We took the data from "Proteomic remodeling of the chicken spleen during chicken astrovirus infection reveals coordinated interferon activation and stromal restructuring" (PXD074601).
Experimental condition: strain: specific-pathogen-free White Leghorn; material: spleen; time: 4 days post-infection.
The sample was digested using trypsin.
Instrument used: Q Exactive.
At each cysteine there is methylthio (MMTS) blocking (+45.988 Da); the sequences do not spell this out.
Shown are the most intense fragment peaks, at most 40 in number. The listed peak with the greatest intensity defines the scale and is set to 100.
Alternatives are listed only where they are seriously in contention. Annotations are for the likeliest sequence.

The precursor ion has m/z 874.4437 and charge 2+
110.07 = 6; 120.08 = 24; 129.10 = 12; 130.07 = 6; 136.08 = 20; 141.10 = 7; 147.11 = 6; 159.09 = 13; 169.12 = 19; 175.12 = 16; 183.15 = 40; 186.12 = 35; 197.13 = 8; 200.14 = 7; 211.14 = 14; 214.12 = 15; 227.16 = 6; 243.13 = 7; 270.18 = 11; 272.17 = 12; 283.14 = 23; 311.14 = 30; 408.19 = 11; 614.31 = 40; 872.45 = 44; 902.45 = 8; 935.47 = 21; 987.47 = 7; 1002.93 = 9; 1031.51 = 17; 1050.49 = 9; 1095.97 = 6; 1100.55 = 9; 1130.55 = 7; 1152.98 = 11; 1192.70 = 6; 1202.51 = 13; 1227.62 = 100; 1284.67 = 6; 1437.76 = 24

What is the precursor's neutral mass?
Neutral mass = 2 × (m/z − 1.00728) = 1746.873 Da.

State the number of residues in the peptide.
Peptide length = 14 residues.

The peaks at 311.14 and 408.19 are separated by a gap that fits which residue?
Difference 97.05, in line with proline (P) (residue mass 97.05).

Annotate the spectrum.
y1 +R at 175.12 | y7 at 902.45 | y8 +E at 1031.51 | y9 +V at 1130.55 | y10 +P at 1227.62 | y10++ at 614.31 | y12 +PI at 1437.76 | b2 +YF at 311.14 | b3 +P at 408.19 | a2 at 283.14 | internal PI-CO at 183.15 | internal PV at 197.13 | internal PI at 211.14 | imm F at 120.08 | imm Y at 136.08

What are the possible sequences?
YFPIPVENLEEEIR
Reliability: fairly confident
Runners-up: none in contention